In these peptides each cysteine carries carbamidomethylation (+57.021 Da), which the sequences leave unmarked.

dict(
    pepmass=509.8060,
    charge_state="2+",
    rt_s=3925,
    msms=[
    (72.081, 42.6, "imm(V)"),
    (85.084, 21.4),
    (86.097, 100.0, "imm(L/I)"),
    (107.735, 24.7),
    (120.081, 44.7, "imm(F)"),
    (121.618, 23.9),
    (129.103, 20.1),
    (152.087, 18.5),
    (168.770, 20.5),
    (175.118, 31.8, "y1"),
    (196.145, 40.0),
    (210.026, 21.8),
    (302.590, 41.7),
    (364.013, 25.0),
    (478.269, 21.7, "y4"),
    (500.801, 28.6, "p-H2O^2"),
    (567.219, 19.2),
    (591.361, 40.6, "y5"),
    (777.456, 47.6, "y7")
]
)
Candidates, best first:
* QLSVLGVFR (prob. 0.98)
Elemental formula: C47H79N13O12 | Precursor mass error: +0.3 ppm | Explained intensity: 56% | Source protein: Serum paraoxonase/arylesterase family protein (ASPBRDRAFT_114000, A0A1L9V3F1) | Protein positions: 24-32 | Species: Aspergillus brasiliensis | Observed mass: 1017.597 Da | Residues the ladder does not order: Q1-L2, S3-V4, G6-F8

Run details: Organism: Aspergillus brasiliensis CBS 101740. The sample: strain: CBS 101740; material: conidia; treatment: untreated control; dose: 0 J/cm2. Proteolytic enzyme: trypsin. MS used: Q Exactive HF.